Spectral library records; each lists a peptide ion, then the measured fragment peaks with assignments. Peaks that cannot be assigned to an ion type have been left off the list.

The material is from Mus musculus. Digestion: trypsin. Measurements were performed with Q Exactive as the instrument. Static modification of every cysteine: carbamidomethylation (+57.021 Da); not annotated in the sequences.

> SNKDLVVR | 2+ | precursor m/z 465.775
72.082 | 9 (imm V)
84.081 | 41 (imm K-NH3)
86.097 | 3 (imm L/I)
129.112 | 3 (imm R)
158.093 | 3 (y1-NH3)
174.088 | 7 (a2)
175.119 | 49 (y1)
185.056 | 15 (b2-NH3)
201.124 | 2 (internal DL-CO)
202.082 | 19 (b2)
229.118 | 3 (internal DL)
243.145 | 3 (internal NK)
244.129 | 3 (internal KD)
257.161 | 14 (y2-NH3)
274.187 | 18 (y2)
313.150 | 12 (b3-NH3)
328.187 | 6 (internal DLV)
356.228 | 3 (y3-NH3)
356.721 | 15 (y6-NH3(2+))
365.234 | 22 (y6(2+))
373.256 | 28 (y3)
413.744 | 12 (y7-NH3(2+))
422.255 | 14 (y7(2+))
427.196 | 2 (b4-H2O)
428.180 | 11 (b4-NH3)
445.203 | 11 (b4)
457.259 | 26 (precursor-NH3(2+))
486.340 | 68 (y4)
601.367 | 100 (y5)
729.463 | 37 (y6)
Posterior probability: 99%

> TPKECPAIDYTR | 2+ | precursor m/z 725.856
136.076 | 15 (imm Y)
158.092 | 7 (y1-NH3)
171.113 | 33 (a2)
175.119 | 38 (y1)
199.108 | 21 (b2)
201.124 | 18 (internal ID-CO)
226.155 | 38 (internal PK)
229.117 | 10 (internal ID)
240.134 | 11 (internal KE-H2O)
258.146 | 10 (internal KE)
309.190 | 11 (b3-H2O)
327.203 | 21 (b3)
355.197 | 10 (internal PKE)
439.231 | 38 (y3)
456.248 | 23 (b4)
515.227 | 7 (internal PKEC)
554.257 | 15 (y4)
616.273 | 18 (b5)
626.804 | 61 (y10(2+))
675.329 | 53 (y11(2+))
716.847 | 14 (precursor-H2O(2+))
717.339 | 12 (precursor-NH3(2+))
835.433 | 100 (y7)
995.464 | 73 (y8)
1106.484 | 8 (y9-H2O)
1124.505 | 72 (y9)
1252.600 | 29 (y10)
Posterior probability: 99%